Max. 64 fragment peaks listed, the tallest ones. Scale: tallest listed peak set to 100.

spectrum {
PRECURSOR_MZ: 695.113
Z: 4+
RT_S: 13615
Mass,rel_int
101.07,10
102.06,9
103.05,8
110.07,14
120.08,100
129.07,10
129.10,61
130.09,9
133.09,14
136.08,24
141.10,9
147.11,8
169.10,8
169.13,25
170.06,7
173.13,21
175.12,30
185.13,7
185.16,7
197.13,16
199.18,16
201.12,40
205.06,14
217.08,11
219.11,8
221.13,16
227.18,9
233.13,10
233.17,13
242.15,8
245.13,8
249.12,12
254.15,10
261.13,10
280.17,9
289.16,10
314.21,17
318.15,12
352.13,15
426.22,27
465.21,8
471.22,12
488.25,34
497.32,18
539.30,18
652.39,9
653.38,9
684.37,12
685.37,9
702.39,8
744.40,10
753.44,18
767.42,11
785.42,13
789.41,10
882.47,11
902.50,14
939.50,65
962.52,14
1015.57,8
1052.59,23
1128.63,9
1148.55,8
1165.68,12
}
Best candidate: KSSGQPVTFTDIFGM[Oxidation]LIGETLIHNR
How sure: confident, 99%
Chemical formula: C123H197N33O38S
Monoisotopic mass: 2776.4218 Da
Cleavages seen: 15 of 24
Taxon: Homo sapiens
Precursor neutral mass: 2776.423 Da
Residues whose order the peaks leave open: K1-Q5, P6-V7, F9-D11, I12-F13, G14-M15
Fragment assignments: 101.07 = imm. Q, 102.06 = imm. E, 110.07 = imm. H, 120.08 = imm. F, 169.13 = int(PV-28), 173.13 = int(VT-28), 175.12 = y1, 197.13 = int(PV), 199.18 = int(LI-28), 201.12 = int(VT), 205.06 = int(GM[Oxidation]), 217.08 = int(TD), 221.13 = int(TF-28), 227.18 = int(LI), 233.13 = int(M[Oxidation]L-28), 249.12 = int(TF), 261.13 = int(M[Oxidation]L), 289.16 = y2, 318.15 = int(GM[Oxidation]L), 352.13 = int(FGM[Oxidation]), 426.22 = y3, 471.22 = b5-17, 488.25 = b5, 539.30 = y4, 652.39 = y5, 684.37 = b7, 685.37 = y12(2+), 753.44 = y6, 785.42 = b8, 882.47 = y7, 939.50 = y8, 1052.59 = y9, 1148.55 = b11, 1165.68 = y10

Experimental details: Organism of origin: Homo sapiens. Sample conditions: material: primary fibroblasts; treatment: interleukin 1-beta; extract: cytoplasmic fraction; method: Q Exactive, data-dependent, label-free. Proteins were subjected to digestion with trypsin. These are HCD spectra.